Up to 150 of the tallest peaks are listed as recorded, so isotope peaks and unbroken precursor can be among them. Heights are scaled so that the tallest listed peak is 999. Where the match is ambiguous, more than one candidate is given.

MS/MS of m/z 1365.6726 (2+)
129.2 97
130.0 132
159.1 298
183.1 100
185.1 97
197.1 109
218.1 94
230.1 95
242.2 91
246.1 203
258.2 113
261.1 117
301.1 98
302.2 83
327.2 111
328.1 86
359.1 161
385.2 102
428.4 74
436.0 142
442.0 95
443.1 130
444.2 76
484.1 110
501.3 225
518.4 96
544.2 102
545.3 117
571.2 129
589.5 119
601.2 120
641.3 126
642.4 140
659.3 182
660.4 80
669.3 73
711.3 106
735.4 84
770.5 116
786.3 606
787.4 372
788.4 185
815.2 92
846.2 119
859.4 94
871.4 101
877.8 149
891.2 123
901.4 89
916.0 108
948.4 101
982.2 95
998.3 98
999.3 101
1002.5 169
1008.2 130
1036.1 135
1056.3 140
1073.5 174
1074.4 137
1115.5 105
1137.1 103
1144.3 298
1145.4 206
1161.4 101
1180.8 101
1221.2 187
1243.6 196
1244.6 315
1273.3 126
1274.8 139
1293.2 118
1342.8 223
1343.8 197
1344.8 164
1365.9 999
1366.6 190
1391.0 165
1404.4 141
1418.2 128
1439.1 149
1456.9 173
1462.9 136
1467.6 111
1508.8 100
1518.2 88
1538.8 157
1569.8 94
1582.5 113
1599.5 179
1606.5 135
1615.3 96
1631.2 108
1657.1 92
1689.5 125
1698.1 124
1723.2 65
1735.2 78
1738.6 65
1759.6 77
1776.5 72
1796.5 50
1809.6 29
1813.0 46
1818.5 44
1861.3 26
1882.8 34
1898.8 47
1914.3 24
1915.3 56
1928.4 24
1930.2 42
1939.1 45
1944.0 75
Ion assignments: 501.3 y4; 786.3 y7 +GPM; 901.4 y8 +D; 1002.5 y9 +T; 1073.5 y10 +A; 1243.6 y12 +VA; 1342.8 y13 +V; 1036.1 y20++; 246.1 b2 +NM; 359.1 b3 +I; 659.3 b7; 1161.4 b12; 1944.0 b20; 258.2 y2-H2O; 711.3 y6-H2O; 443.1 b4-NH3; 571.2 b6-NH3; 641.3 b7-H2O; 642.4 b7-NH3; 218.1 a2; 660.4 b7 isotope; 1074.4 y10 isotope; 1343.8 y13 isotope
Proposed peptide: NMITGAAQMDGAILVVAATDGPMPQTR at M+1
ID confidence: 30%
Could also be: none in contention

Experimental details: The proteins had been digested by trypsin. MS2 spectra: HCD, acquired on Orbitrap Fusion. Fragments were measured at unit resolution, so match them within 0.5 m/z.